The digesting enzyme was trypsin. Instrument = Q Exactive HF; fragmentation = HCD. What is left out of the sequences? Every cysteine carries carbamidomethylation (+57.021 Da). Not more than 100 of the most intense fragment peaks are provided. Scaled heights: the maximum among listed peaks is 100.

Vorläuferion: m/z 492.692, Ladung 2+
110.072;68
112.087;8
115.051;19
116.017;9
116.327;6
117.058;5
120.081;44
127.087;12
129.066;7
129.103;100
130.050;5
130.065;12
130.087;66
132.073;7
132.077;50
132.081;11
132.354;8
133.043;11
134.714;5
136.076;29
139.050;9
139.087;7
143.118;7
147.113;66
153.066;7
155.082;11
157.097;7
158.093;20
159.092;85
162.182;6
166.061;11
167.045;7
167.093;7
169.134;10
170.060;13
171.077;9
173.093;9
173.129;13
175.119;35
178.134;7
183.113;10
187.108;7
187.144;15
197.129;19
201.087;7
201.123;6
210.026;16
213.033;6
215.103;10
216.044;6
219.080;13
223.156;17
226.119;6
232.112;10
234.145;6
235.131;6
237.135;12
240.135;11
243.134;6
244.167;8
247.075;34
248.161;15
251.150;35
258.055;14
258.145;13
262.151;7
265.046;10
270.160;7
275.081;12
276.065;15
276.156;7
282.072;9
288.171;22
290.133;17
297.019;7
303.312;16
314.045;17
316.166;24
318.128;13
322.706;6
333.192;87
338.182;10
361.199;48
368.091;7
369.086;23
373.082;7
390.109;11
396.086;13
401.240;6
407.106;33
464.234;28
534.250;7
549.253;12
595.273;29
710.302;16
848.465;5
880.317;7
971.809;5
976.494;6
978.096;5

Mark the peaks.
mz,ion
129.10,y1-H2O+
333.19,y2+
159.09,Imm-W
147.11,y1+
130.09,y1-NH3+
407.11,internal CDM
595.27,y4+
464.23,y3+
316.17,y2-NH3+
710.30,y5+
258.06,b2-NH3+
275.08,b2+
390.11,b3+
133.04,Imm-C(cam)
373.08,b3-NH3+

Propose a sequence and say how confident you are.
NCDMMWK 99%

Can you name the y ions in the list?
y1, y2, y3, y4 and y5.

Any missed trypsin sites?
Missed sites: 0.

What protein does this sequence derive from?
Dihydropteridine reductase (Qdpr, Q8BVI4), residues 100 to 106.

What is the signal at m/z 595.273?
That peak, m/z 595.273, is y4+: the last 4 residues (MMWK), charge 1+.